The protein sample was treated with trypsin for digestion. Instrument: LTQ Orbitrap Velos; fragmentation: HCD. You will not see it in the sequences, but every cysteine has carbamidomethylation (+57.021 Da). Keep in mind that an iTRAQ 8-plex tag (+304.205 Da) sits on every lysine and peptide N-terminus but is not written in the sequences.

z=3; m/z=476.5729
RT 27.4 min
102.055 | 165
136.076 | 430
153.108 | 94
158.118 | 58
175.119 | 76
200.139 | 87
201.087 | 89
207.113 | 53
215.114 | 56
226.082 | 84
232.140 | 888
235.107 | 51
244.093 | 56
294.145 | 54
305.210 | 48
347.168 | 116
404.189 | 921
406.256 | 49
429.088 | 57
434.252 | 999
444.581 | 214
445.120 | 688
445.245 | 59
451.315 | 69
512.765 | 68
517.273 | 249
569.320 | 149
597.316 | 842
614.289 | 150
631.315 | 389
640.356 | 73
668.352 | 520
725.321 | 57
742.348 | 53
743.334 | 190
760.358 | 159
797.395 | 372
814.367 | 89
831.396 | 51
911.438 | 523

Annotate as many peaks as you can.
175.119  y1
232.140  y2
347.168  y3
404.189  y4
517.273  y5
631.315  y6
760.358  y7
831.396  y8
434.252  b1
597.316  b2
668.352  b3
797.395  b4
911.438  b5
215.114  y2-NH3
614.289  y6-NH3
742.348  y7-H2O
743.334  y7-NH3
814.367  y8-NH3
406.256  a1
569.320  a2
640.356  a3
201.087  int(AE)
207.113  int(YA-CO)
226.082  int(EN-H2O)
235.107  int(YA)
244.093  int(EN)
102.055  imm E
136.076  imm Y
305.210  intact tag

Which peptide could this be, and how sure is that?
EYAENIGDGR
Assignment confidence: confident, 99%